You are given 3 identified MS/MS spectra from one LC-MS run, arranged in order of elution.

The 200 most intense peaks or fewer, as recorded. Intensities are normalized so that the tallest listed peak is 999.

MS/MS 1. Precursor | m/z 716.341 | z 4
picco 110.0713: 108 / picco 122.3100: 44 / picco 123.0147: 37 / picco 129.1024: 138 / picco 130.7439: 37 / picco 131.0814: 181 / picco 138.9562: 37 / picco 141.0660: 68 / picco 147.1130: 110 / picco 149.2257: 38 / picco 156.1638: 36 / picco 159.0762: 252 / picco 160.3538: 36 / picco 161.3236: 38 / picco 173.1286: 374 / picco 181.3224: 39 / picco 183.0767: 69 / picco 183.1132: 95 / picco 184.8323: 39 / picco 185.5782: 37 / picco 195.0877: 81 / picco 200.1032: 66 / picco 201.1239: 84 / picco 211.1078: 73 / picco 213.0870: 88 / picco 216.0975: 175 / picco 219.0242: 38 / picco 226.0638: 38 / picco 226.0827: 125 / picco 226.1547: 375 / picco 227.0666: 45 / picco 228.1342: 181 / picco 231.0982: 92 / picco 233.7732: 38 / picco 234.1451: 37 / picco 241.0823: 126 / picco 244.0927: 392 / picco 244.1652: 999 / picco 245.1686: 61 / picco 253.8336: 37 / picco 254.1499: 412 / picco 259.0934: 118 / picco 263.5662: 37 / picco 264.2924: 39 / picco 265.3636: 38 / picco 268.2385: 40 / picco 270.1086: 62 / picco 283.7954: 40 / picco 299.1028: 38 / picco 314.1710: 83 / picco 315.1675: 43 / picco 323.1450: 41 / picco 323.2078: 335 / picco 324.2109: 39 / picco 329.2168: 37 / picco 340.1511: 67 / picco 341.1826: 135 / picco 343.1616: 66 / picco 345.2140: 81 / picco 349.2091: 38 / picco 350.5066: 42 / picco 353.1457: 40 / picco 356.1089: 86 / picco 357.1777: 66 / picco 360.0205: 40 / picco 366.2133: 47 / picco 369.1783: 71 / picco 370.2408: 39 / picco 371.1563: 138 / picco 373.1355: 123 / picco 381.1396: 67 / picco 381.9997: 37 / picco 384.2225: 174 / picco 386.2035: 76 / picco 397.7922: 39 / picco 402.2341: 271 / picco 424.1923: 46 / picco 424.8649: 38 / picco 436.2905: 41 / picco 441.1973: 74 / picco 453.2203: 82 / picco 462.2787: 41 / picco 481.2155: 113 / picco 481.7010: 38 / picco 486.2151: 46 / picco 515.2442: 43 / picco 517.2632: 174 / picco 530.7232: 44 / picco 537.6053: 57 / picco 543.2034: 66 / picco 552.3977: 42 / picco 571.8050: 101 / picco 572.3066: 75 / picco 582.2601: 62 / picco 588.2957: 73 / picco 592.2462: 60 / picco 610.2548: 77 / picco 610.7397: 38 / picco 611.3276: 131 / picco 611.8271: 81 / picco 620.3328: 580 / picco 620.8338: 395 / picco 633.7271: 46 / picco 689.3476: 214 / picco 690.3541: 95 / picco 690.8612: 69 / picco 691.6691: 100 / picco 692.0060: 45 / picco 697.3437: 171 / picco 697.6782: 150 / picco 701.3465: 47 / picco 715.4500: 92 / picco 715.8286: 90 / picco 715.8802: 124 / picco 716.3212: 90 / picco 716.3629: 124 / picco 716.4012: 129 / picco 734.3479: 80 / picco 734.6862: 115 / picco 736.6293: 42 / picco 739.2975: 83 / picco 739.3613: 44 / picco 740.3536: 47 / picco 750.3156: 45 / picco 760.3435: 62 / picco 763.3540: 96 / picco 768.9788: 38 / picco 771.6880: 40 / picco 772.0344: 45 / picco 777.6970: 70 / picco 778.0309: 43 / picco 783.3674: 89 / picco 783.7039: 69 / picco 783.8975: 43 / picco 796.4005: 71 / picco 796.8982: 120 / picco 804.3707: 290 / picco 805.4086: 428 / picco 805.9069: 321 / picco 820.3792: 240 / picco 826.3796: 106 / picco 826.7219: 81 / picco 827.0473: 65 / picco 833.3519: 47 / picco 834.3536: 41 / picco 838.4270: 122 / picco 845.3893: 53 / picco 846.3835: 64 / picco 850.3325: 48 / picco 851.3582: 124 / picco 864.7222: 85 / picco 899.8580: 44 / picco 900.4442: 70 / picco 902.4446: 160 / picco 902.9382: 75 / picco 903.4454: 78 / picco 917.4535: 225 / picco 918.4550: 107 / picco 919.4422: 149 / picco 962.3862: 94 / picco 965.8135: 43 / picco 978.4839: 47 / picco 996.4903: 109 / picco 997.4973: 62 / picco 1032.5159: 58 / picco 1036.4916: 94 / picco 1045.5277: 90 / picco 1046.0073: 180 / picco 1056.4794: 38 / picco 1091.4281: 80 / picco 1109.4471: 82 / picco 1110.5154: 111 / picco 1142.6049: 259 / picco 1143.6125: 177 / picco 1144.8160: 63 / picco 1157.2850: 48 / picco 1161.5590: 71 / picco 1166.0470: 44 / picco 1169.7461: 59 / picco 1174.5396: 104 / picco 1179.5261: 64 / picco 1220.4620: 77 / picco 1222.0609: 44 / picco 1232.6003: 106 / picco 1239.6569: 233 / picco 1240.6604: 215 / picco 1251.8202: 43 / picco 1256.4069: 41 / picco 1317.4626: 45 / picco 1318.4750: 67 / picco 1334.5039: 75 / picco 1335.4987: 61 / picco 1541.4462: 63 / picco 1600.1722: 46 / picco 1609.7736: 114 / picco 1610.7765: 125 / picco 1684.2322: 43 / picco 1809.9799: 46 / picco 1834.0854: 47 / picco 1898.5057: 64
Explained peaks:
* 147.1130 = y(1)
* 244.1652 = y(2)
* 345.2140 = y(3)
* 402.2341 = y(4)
* 517.2632 = y(5)
* 588.2957 = y(6)
* 689.3476 = y(7)
* 804.3707 = y(8)
* 917.4535 = y(9)
* 1142.6049 = y(11)
* 571.8050 = y(11) 2+
* 1239.6569 = y(12)
* 620.3328 = y(12) 2+
* 805.4086 = y(16) 2+
* 902.4446 = y(18) 2+
* 697.3437 = y(21) 3+
* 740.3536 = y(22) 3+
* 1174.5396 = y(23) 2+
* 783.3674 = y(23) 3+
* 826.3796 = y(24) 3+
* 159.0762 = b(2)
* 386.2035 = b(4)
* 515.2442 = b(5)
* 129.1024 = y(1)-H2O
* 226.1547 = y(2)-H2O
* 384.2225 = y(4)-H2O
* 611.3276 = y(12)-H2O 2+
* 796.4005 = y(16)-H2O 2+
* 796.8982 = y(16)-NH3 2+
* 1036.4916 = y(21)-H2O 2+
* 1166.0470 = y(23)-NH3 2+
* 141.0660 = b(2)-H2O
* 254.1499 = b(3)-H2O
* 369.1783 = b(4)-NH3
* 1222.0609 = b(24)-H2O 2+
* 131.0814 = a(2)
* 173.1286 = int. SL-CO
* 183.1132 = int. SL-H2O
* 195.0877 = int. GH
* 201.1239 = int. SL
* 213.0870 = int. PD
* 216.0975 = int. NE-CO
* 226.0827 = int. NE-H2O
* 228.1342 = int. LN
* 231.0982 = int. EE-CO
* 241.0823 = int. EE-H2O
* 244.0927 = int. NE
* 259.0934 = int. EE
* 270.1086 = int. PDG
* 315.1675 = int. SLN
* 323.1450 = int. QGH
* 323.2078 = int. PPK
* 357.1777 = int. LNE
* 371.1563 = int. PDGT
* 373.1355 = int. NEE
* 424.1923 = int. TQGH
* 436.2905 = int. PPKL
* 486.2151 = int. LNEE
* 110.0713 = Imm-H
* 245.1686 = y(2) 13C
* 324.2109 = int. PPK 13C
* 572.3066 = y(11) 2+ 13C
* 611.8271 = y(12)-H2O 2+ 13C
* 620.8338 = y(12) 2+ 13C
* 690.3541 = y(7) 13C
* 697.6782 = y(21) 3+ 13C
* 783.7039 = y(23) 3+ 13C
* 805.9069 = y(16) 2+ 13C
* 902.9382 = y(18) 2+ 13C
* 903.4454 = y(18) 2+ 13C2
* 918.4550 = y(9) 13C
* 1143.6125 = y(11) 13C
* 1240.6604 = y(12) 13C
Match: ASLNEEEGTQGHPDGTPPKLDTAN(deam)GTPK
Reliability: confident, 99%
Share of listed intensity explained: 59%; Protein: Pro-interleukin-16 (IL16, Q14005); Precursor neutral mass: 2861.335 Da; Residues the ladder does not order: A1-S2, L3-N4, G8-Q10, G11-H12, P13-T16, P18-K19

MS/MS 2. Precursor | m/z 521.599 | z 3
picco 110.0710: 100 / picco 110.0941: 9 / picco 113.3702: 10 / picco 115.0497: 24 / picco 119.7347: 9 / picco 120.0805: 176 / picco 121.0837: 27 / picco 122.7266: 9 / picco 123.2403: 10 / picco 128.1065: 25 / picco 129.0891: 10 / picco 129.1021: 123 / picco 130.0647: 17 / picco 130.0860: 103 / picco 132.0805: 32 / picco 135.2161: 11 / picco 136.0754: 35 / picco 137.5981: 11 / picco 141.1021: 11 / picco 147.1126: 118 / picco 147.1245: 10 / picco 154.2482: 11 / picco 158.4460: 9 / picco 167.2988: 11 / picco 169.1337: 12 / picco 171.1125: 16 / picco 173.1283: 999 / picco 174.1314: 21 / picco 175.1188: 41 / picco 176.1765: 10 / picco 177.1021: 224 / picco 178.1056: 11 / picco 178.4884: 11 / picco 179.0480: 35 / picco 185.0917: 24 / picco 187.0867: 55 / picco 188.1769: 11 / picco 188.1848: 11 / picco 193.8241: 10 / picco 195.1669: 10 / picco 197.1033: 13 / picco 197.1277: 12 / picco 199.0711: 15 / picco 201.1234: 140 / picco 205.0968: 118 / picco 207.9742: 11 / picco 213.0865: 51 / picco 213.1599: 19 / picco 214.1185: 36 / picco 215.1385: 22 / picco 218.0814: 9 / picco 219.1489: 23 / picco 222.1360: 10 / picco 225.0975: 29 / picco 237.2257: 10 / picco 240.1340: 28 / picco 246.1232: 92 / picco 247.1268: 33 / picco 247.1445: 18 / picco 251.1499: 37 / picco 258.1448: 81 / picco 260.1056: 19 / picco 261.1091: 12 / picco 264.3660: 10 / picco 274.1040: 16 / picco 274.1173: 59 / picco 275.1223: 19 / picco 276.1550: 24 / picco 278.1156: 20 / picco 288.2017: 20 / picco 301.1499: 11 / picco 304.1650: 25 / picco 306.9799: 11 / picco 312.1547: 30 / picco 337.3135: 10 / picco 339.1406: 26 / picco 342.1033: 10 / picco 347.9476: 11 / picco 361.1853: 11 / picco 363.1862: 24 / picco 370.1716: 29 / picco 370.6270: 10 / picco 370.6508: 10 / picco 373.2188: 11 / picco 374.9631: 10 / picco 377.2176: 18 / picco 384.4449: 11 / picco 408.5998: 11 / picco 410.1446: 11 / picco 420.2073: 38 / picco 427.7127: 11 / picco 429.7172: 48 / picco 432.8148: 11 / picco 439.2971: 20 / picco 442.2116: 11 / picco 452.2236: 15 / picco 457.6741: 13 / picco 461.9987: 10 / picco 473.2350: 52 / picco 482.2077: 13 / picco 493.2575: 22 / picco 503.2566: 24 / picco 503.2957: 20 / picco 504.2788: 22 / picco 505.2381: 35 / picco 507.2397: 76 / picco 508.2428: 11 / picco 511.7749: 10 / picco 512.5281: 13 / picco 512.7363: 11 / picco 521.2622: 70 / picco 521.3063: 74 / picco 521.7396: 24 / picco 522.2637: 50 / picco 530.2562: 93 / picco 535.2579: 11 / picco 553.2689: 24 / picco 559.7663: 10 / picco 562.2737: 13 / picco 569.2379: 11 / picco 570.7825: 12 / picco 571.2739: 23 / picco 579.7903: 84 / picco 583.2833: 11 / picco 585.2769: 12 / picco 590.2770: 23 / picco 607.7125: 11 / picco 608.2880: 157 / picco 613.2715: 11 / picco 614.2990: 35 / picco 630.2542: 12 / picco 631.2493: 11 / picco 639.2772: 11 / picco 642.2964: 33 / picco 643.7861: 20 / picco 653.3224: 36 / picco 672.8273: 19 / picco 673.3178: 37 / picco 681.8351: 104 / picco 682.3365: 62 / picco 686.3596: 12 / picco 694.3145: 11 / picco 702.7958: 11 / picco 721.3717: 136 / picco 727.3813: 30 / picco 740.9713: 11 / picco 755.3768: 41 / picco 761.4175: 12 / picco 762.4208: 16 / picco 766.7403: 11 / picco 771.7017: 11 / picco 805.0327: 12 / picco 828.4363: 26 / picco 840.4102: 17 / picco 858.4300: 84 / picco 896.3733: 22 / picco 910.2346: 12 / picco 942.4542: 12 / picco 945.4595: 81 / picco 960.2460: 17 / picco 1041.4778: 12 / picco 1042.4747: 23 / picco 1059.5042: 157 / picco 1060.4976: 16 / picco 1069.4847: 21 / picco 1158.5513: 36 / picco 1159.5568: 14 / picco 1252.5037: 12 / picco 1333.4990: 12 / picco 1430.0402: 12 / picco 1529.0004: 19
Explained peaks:
* 147.1126 = y(1)
* 276.1550 = y(2)
* 363.1862 = y(3)
* 420.2073 = y(4)
* 507.2397 = y(5)
* 608.2880 = y(6)
* 721.3717 = y(7)
* 361.1853 = y(7) 2+
* 858.4300 = y(8)
* 429.7172 = y(8) 2+
* 945.4595 = y(9)
* 473.2350 = y(9) 2+
* 1059.5042 = y(10)
* 530.2562 = y(10) 2+
* 579.7903 = y(11) 2+
* 653.3224 = y(12) 2+
* 681.8351 = y(13) 2+
* 201.1234 = b(2)
* 258.1448 = b(3)
* 504.2788 = b(5)
* 129.1021 = y(1)-H2O
* 130.0860 = y(1)-NH3
* 590.2770 = y(6)-H2O
* 1042.4747 = y(10)-NH3
* 570.7825 = y(11)-H2O 2+
* 571.2739 = y(11)-NH3 2+
* 672.8273 = y(13)-H2O 2+
* 673.3178 = y(13)-NH3 2+
* 240.1340 = b(3)-H2O
* 173.1283 = a(2)
* 171.1125 = int. LG
* 177.1021 = int. GF-CO
* 197.1033 = int. SH-CO
* 197.1277 = int. LT-H2O
* 205.0968 = int. GF
* 214.1185 = int. VN
* 215.1385 = int. LT
* 219.1489 = int. FV-CO
* 225.0975 = int. SH
* 247.1445 = int. FV
* 251.1499 = int. HL
* 274.1040 = int. GSE
* 301.1499 = int. VNS
* 304.1650 = int. GFV
* 339.1406 = int. NSH
* 452.2236 = int. NSHL
* 110.0710 = Imm-H
* 120.0805 = Imm-F
* 121.0837 = Imm-F 13C
* 174.1314 = a(2) 13C
* 178.1056 = int. GF-CO 13C
* 508.2428 = y(5) 13C
* 682.3365 = y(13) 2+ 13C
Match: SLGFVNSHLTSGSEK
Reliability: confident, 99%
Share of listed intensity explained: 64%; Protein: Phosphatidylinositol 3,4,5-trisphosphate 5-phosphatase 1 (INPP5D, Q92835); Precursor neutral mass: 1561.775 Da; Residues the ladder does not order: S1-L2

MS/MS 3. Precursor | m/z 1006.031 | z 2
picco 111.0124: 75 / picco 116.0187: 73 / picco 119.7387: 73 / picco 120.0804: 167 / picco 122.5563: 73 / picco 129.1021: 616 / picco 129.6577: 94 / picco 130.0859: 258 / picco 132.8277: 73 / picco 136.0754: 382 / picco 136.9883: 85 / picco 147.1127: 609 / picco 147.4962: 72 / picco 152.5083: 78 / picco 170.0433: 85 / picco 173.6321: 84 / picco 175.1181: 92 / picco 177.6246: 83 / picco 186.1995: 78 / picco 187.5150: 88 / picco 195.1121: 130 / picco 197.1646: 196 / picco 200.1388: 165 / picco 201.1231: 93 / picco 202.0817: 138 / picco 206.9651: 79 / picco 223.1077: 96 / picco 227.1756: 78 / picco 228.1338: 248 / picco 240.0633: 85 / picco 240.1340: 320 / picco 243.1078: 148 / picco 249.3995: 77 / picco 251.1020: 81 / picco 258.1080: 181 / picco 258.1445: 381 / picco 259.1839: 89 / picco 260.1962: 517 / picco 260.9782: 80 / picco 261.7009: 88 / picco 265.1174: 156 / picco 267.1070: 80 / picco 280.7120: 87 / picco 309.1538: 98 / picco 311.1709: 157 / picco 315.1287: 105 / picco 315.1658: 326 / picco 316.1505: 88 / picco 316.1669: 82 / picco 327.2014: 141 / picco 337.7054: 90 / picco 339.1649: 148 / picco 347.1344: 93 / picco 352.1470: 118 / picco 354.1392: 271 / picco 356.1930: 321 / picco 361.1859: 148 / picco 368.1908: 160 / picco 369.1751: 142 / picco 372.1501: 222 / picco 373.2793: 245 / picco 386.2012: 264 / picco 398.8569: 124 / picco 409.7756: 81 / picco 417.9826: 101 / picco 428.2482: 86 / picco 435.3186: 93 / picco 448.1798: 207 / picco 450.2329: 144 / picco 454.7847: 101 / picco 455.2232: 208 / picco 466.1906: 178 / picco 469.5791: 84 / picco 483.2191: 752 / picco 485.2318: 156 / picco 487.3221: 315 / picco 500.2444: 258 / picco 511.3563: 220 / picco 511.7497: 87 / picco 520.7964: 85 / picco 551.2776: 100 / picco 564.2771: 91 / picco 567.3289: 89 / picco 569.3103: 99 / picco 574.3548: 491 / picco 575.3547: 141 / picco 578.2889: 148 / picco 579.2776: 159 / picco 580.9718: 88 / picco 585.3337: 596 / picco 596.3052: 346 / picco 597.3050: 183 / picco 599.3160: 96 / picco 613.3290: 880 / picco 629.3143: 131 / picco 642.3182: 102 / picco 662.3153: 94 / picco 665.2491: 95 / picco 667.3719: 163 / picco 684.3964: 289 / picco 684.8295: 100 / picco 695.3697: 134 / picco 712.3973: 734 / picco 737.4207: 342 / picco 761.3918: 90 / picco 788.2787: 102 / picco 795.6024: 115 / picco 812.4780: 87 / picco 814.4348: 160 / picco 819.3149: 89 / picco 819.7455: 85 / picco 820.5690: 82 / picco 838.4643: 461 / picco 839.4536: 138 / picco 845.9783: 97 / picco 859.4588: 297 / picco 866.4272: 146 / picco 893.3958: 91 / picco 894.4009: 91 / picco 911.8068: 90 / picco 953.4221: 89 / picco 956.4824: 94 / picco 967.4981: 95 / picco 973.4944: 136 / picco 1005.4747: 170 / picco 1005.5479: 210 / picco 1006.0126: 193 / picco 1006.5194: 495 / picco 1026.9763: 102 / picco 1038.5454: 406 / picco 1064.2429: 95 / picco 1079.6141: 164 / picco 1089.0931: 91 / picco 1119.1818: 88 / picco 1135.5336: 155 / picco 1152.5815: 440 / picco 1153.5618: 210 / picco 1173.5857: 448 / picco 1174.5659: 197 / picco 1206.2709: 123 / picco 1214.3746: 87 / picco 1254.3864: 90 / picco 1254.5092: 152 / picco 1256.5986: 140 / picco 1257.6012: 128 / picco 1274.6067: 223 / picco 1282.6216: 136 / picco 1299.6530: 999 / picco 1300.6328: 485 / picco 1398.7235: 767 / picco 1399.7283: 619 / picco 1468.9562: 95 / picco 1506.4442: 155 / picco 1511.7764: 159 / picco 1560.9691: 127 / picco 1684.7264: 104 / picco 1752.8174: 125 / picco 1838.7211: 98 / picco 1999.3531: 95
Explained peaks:
* 147.1127 = y(1)
* 260.1962 = y(2)
* 373.2793 = y(3)
* 487.3221 = y(4)
* 574.3548 = y(5)
* 737.4207 = y(6)
* 838.4643 = y(7)
* 967.4981 = y(8)
* 1038.5454 = y(9)
* 1152.5815 = y(10)
* 1299.6530 = y(11)
* 1398.7235 = y(12)
* 258.1445 = b(2)
* 386.2012 = b(3)
* 500.2444 = b(4)
* 613.3290 = b(5)
* 712.3973 = b(6)
* 859.4588 = b(7)
* 1173.5857 = b(10)
* 129.1021 = y(1)-H2O
* 130.0859 = y(1)-NH3
* 1282.6216 = y(11)-NH3
* 240.1340 = b(2)-H2O
* 368.1908 = b(3)-H2O
* 369.1751 = b(3)-NH3
* 483.2191 = b(4)-NH3
* 596.3052 = b(5)-NH3
* 695.3697 = b(6)-NH3
* 956.4824 = b(8)-NH3
* 578.2889 = b(10)-H2O 2+
* 585.3337 = a(5)
* 200.1388 = int. NI-CO
* 202.0817 = int. SN
* 223.1077 = int. YS-CO
* 227.1756 = int. LI
* 228.1338 = int. NI
* 243.1078 = int. QN
* 251.1020 = int. YS
* 258.1080 = int. EQ
* 265.1174 = int. TY
* 315.1287 = int. NAE
* 315.1658 = int. SNL
* 327.2014 = int. NIV
* 352.1470 = int. TYS
* 354.1392 = int. EQN-H2O
* 356.1930 = int. QNI
* 361.1859 = int. VFN
* 372.1501 = int. EQN
* 428.2482 = int. SNLI
* 466.1906 = int. TYSN
* 485.2318 = int. EQNI
* 120.0804 = Imm-F
* 136.0754 = Imm-Y
* 316.1669 = int. SNL 13C
* 575.3547 = y(5) 13C
* 597.3050 = b(5)-NH3 13C
* 1399.7283 = y(12) 13C
Match: KEQNIVFNAETYSNLIK
Reliability: confident, 99%
Share of listed intensity explained: 59%; Protein: Leucine-rich PPR motif-containing protein, mitochondrial (LRPPRC, P42704); Precursor neutral mass: 2010.047 Da; Residues the ladder does not order: K1-E2

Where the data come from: Biological source: Homo sapiens. The sample: clinical group: histologically normal; time: adult; material: B cells; extract: basic reversed-phase peptide fractionation; method: basic reversed-phase fractionation, LTQ Orbitrap Elite; fraction: 16. Note that fragmentation was by HCD.